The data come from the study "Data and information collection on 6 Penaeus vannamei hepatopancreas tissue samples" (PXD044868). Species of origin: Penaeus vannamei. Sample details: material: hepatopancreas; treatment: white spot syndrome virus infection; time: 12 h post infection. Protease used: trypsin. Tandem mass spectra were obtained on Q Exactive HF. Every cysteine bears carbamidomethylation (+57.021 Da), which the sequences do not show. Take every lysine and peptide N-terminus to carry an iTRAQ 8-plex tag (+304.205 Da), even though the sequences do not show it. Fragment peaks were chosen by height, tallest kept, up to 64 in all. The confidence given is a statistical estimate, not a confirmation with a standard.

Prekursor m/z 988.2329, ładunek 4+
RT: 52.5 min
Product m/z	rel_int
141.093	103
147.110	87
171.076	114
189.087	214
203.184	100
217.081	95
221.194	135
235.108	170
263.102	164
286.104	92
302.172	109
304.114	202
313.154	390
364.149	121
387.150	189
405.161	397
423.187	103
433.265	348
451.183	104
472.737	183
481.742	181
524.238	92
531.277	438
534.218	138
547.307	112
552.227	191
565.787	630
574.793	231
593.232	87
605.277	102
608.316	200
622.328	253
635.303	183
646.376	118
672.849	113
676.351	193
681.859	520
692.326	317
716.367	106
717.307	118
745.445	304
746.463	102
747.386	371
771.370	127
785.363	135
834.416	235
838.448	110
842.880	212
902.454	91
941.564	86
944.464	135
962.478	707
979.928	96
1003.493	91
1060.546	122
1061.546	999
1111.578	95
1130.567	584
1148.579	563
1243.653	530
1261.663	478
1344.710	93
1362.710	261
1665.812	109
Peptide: QVNVPVMTN[+0.9840]NDCDSVYGIVGDGVVCIDGTGGK with an M+1 precursor
Match confidence: long shot, 20%
Other possibilities: QVNVPVMTNN[+0.9840]DCDSVYGIVGDGVVCIDGTGGK with an M+1 precursor (long shot, 20%); QVNVPVMTN[+0.9840]N[+0.9840]DCDSVYGIVGDGVVCIDGTGGK (long shot, 15%)
Measured neutral mass: 3948.902 Da (M+1 peak)
Assignments (top candidate): {"433.265": "b1", "646.376": "b3", "745.445": "b4", "838.448": "y6", "941.564": "b6"}